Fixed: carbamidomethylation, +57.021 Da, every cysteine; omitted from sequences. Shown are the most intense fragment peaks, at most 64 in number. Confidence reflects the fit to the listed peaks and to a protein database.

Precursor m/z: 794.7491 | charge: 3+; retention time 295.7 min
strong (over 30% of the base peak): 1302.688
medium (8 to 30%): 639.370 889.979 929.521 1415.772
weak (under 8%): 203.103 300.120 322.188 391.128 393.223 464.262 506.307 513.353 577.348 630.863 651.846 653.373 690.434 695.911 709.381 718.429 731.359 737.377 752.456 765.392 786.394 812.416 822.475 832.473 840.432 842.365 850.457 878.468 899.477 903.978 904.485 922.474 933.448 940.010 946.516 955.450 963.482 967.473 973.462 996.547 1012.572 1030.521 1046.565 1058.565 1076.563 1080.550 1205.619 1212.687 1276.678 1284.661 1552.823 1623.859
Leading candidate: TECLAALAHLPFEPNVRPSLF - 0.99
Modifications: only the fixed ones
Molecular formula: C109H168N28O30S
Share of listed intensity explained: 67%
Bonds covered: 13 of 20
From protein: Eukaryotic translation initiation factor 3 subunit 7 (TGVEG_317720A, V5AWM3)
Species: Toxoplasma gondii
Neutral mass: 2381.225 Da
Peptide ends: one end was not made by the enzyme
Order not fixed by the main ion series: T1-E2, A6-L7, V16-F21
Fragment ions: {"y11+": 1302.688, "y8+": 929.521, "y12+": 1415.772, "y13+": 1552.823, "y7+": 832.473, "y9+": 1058.565, "y11-H2O+": 1284.661, "y19++": 1076.563, "y14+": 1623.859, "y10+": 1205.619, "b9+": 967.473, "y16++": 904.485, "y17++": 940.010, "b10+": 1080.550, "y11++": 651.846, "y6+": 718.429, "b3+": 391.128, "a2+": 203.103, "LAH internal": 322.188, "y18++": 996.547, "ALAH internal": 393.223}

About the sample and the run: Organisms in this study: Homo sapiens and Toxoplasma gondii RH. Conditions of this sample: strain: RH AP2XII-1 mAID / AP2XI-2 mAID; material: infected human foreskin fibroblast cells; genotype: AP2XII-1 and AP2XI-2 conditional double knockdown (auxin-inducible degron); treatment: indole-3-acetic acid (AP2 depletion); time: 48 h; medium: DMEM with 10% fetal bovine serum. Cleavage enzyme: trypsin. The mass spectrometer was Q Exactive HF.